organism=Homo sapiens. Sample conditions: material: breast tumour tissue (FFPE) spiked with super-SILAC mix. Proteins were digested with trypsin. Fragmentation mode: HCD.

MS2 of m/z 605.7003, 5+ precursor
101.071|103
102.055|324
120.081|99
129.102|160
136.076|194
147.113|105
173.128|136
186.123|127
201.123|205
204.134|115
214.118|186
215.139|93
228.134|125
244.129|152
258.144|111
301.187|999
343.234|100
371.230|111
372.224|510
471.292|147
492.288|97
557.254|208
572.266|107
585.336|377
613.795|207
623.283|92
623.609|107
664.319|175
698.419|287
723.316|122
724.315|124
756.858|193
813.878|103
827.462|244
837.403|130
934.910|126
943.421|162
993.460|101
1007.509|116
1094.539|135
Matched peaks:
m/z 147.113: y1+ +K
m/z 204.134: y2+ +G
m/z 301.187: y3+ +P
m/z 372.224: y4+ +A
m/z 471.292: y5+ +V
m/z 585.336: y6+ +N
m/z 698.419: y7+ +I
m/z 827.462: y8+ +E
m/z 244.129: b2+ +KN[Deamidated]
m/z 557.254: b9++
m/z 613.795: b10++ +L
m/z 664.319: b11++ +T
m/z 756.858: b13++ +GQ
m/z 813.878: b14++ +N
m/z 943.421: b17++ +SGD
m/z 129.102: y1-H2O+
m/z 186.123: y2-H2O+
m/z 934.910: b17-NH3++
m/z 214.118: VN internal
m/z 215.139: LT internal
m/z 228.134: IN internal
m/z 258.144: KE internal
m/z 101.071: immonium Q
m/z 102.055: immonium E
Potential peptides:
1) KN[Deamidated]HKEEMSQLTGQNSGDVNVEINVAPGK: more likely than not
2) KNHKEEMSQ[Deamidated]LTGQNSGDVNVEINVAPGK: less likely
Protein: Keratin, type I cytoskeletal 9 (KRT9, P35527); Position in protein: 290-317